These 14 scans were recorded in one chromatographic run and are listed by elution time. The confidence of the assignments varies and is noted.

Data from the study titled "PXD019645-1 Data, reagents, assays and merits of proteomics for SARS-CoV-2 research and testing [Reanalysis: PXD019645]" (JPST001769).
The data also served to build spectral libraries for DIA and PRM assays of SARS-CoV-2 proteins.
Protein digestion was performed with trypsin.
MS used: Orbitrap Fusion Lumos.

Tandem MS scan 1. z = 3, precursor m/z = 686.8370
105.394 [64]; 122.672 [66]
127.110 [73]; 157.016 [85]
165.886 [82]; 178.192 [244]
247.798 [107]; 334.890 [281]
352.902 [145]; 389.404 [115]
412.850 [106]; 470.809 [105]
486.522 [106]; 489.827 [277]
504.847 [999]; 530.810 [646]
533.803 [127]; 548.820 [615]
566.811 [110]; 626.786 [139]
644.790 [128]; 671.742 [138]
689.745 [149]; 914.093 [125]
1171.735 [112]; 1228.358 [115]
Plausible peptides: unknown

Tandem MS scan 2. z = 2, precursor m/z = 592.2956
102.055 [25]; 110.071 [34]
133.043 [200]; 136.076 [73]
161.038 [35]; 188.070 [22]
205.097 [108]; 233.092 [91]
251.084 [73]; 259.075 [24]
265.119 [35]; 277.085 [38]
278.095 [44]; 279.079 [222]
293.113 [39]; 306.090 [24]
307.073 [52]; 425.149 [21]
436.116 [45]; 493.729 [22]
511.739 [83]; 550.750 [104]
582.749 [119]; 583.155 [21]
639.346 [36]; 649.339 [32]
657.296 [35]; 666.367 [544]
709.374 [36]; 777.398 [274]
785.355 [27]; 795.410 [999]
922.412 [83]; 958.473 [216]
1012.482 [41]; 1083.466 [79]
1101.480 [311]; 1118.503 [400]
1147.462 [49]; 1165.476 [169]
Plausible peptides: no reliable match

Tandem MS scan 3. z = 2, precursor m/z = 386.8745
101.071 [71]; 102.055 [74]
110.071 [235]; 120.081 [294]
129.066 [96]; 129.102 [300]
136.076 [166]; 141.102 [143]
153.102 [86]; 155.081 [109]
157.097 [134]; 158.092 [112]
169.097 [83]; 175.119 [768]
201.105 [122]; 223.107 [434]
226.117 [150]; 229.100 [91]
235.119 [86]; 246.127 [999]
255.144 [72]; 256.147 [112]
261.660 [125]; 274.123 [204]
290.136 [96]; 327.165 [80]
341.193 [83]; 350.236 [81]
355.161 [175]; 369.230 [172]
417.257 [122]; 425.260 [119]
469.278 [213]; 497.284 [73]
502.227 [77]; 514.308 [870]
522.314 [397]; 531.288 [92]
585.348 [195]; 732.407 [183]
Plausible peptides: no peptide assigned

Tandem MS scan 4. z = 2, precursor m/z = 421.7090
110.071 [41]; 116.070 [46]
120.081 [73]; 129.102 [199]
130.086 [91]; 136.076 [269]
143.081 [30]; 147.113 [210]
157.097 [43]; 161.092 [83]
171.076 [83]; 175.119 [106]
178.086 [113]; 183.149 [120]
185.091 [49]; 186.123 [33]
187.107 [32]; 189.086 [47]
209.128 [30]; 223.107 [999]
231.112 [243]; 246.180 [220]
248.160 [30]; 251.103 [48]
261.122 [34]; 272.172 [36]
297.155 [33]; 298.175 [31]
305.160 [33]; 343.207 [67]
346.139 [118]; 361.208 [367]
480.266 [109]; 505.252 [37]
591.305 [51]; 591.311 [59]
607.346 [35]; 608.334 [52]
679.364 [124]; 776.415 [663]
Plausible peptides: unknown

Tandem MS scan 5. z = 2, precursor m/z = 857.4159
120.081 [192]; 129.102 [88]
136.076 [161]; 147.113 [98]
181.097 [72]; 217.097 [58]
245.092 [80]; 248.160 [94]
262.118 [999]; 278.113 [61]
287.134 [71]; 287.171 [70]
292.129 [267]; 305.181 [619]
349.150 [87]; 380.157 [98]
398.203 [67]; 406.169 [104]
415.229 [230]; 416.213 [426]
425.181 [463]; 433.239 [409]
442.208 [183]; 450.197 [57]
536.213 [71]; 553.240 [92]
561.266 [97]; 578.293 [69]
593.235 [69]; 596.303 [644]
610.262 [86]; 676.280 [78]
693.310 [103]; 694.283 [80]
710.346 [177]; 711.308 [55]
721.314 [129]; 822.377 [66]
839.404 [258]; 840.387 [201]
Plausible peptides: unidentified

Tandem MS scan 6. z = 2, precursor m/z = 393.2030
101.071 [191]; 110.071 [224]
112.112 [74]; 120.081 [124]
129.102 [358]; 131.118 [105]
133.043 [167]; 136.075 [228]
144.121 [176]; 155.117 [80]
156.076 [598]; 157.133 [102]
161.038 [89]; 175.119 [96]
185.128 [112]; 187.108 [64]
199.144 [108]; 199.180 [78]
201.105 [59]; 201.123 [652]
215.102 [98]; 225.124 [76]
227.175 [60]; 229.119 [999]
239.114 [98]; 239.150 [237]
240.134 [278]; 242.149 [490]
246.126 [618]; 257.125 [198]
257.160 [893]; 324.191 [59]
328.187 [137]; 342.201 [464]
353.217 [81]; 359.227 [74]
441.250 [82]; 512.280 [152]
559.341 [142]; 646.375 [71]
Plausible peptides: unknown

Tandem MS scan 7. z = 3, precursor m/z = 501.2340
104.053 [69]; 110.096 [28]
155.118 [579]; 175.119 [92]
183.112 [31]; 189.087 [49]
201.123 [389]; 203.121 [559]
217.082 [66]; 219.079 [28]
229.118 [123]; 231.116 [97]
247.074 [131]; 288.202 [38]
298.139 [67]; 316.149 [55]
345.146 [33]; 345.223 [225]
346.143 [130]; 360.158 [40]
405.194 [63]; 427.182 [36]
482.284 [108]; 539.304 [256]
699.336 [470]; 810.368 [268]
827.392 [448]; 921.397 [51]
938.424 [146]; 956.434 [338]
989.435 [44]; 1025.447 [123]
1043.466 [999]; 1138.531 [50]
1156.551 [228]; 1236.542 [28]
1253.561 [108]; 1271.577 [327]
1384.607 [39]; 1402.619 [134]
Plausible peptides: unidentified

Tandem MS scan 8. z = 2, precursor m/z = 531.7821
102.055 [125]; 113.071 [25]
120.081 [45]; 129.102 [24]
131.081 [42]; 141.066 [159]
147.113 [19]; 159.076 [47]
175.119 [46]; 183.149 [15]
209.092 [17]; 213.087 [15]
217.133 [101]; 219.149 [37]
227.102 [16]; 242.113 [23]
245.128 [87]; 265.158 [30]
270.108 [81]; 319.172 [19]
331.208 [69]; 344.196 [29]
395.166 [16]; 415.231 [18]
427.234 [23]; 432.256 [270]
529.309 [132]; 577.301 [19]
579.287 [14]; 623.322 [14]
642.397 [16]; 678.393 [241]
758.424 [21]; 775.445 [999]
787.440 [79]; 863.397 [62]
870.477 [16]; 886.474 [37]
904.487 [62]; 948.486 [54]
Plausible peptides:
1) GTEPFVTGVR: 95%
Cleavages seen: 6 of 9
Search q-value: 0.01
Fragment annotation: 175.119 is y1, 331.208 is y3, 432.256 is y4, 678.393 is y6, 775.445 is y7, 904.487 is y8, 159.076 is b2, 415.231 is y4-NH3, 758.424 is y7-NH3, 886.474 is y8-H2O, 141.066 is b2-H2O, 270.108 is b3-H2O, 131.081 is a2, 209.092 is EP-H2O internal, 217.133 is PF-CO internal, 227.102 is EP internal, 245.128 is PF internal, 344.196 is PFV internal, 102.055 is immonium E, 120.081 is immonium F

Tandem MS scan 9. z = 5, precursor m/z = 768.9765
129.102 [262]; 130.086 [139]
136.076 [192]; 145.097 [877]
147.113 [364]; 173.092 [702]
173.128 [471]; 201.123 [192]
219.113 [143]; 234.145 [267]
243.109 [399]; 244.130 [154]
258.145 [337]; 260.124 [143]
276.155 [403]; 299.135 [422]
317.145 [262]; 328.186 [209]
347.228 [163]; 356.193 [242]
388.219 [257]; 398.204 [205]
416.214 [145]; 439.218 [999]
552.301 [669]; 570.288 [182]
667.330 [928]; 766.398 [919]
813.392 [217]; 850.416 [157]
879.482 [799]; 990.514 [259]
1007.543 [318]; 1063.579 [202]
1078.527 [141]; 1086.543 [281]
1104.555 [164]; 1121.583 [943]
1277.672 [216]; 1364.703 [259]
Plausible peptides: unassigned

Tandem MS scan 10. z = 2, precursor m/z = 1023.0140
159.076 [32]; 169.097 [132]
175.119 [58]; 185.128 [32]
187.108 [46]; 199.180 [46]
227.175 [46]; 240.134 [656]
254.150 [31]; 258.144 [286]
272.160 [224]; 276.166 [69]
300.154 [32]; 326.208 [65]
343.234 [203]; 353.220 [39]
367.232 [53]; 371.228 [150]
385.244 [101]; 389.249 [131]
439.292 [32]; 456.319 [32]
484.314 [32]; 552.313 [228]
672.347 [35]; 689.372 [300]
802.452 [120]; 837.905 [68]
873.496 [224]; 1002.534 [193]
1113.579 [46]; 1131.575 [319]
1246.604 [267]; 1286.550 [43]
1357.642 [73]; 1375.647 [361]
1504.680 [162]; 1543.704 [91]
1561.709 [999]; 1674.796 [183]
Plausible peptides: no confident match

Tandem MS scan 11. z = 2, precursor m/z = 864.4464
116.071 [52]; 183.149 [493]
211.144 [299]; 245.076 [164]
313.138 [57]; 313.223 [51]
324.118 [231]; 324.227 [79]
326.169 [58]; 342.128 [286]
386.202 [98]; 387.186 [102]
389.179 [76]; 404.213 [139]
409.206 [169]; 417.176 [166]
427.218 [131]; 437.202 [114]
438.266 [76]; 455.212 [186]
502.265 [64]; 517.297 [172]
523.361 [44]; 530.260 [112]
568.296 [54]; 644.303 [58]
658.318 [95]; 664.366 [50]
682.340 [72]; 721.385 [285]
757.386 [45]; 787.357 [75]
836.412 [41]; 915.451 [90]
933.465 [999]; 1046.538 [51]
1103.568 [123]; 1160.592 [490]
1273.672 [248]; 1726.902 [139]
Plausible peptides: no reliable match

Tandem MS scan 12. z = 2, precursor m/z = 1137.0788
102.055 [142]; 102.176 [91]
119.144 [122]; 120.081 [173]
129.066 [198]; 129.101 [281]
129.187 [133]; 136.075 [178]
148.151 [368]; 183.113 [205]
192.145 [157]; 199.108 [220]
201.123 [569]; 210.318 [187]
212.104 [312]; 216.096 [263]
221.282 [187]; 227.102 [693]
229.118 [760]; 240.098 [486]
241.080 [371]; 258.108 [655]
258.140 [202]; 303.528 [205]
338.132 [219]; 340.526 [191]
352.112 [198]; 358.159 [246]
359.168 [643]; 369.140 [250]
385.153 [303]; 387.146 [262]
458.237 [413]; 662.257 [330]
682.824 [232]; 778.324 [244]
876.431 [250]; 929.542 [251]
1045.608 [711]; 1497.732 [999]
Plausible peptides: not identified

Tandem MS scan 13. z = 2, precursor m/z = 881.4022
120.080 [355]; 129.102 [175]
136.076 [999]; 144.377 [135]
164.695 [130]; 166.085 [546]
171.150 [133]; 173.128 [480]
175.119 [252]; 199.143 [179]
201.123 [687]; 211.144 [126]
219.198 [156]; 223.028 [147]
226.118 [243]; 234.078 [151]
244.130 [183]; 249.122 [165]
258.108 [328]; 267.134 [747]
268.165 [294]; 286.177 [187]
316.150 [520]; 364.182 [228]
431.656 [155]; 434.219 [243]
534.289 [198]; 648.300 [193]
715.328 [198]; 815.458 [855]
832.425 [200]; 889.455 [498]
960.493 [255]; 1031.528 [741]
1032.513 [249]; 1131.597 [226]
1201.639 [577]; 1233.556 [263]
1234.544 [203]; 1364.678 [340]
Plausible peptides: no peptide assigned

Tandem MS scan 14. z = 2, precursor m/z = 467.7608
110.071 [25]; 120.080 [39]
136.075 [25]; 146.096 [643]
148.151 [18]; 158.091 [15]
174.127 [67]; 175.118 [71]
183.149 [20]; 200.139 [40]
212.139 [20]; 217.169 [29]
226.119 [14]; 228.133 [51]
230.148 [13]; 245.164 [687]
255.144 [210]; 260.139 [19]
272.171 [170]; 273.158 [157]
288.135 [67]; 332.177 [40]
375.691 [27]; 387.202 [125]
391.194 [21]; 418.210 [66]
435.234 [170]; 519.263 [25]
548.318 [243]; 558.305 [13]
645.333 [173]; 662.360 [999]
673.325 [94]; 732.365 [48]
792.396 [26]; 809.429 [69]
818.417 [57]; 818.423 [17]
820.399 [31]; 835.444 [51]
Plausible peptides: no confident match